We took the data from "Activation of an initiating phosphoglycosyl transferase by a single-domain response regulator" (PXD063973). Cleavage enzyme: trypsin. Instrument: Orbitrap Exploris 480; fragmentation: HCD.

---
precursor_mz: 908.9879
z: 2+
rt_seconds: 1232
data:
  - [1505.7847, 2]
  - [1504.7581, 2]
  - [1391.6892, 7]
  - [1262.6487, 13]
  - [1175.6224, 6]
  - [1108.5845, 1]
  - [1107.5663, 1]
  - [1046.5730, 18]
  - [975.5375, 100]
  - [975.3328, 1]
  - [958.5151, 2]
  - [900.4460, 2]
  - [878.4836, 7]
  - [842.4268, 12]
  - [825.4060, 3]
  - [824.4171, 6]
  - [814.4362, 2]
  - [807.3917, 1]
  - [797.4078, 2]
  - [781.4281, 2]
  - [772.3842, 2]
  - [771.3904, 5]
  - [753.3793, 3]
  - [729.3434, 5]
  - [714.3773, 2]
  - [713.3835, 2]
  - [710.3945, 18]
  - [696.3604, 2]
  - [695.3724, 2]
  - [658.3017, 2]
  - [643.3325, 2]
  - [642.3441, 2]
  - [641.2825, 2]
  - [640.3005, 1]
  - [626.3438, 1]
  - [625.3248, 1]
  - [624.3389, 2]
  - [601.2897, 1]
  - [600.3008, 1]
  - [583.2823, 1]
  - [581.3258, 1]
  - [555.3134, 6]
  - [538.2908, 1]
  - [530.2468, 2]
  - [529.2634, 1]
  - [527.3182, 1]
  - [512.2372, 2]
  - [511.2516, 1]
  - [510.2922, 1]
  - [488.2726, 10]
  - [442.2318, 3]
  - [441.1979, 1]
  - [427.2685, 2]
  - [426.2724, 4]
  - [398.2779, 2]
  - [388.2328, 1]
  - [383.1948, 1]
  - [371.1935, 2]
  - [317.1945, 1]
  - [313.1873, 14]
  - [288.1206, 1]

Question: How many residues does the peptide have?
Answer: Residue count: 19.

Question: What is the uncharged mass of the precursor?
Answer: First m/z − 1.00728, then × 2: 1815.961 Da.

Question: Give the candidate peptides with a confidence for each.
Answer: LAQLESEAPPAPGPAAAAR (90%)

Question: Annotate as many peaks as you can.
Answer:
288.1206  internal-SEA
313.1873  b3+
317.1945  y3+
371.1935  internal-QLE
388.2328  y4+
398.2779  a4+
426.2724  b4+
442.2318  internal-AQLE
488.2726  y11++
527.3182  a5+
538.2908  b5-NH3+
555.3134  b5+
624.3389  b6-H2O+
625.3248  b6-NH3+
642.3441  b6+
710.3945  y8+
753.3793  b7-H2O+
771.3904  b7+
781.4281  y9+
814.4362  a8+
824.4171  b8-H2O+
825.4060  b8-NH3+
842.4268  b8+
878.4836  y10+
958.5151  y11-NH3+
975.5375  y11+
1046.5730  y12+
1107.5663  b11+
1175.6224  y13+
1262.6487  y14+
1391.6892  y15+
1504.7581  y16+

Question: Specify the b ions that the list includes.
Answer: b3, b4, b5, b6, b7, b8 and b11.

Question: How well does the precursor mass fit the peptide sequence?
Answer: The calculated m/z is 908.9812, so the error is +7.3 ppm.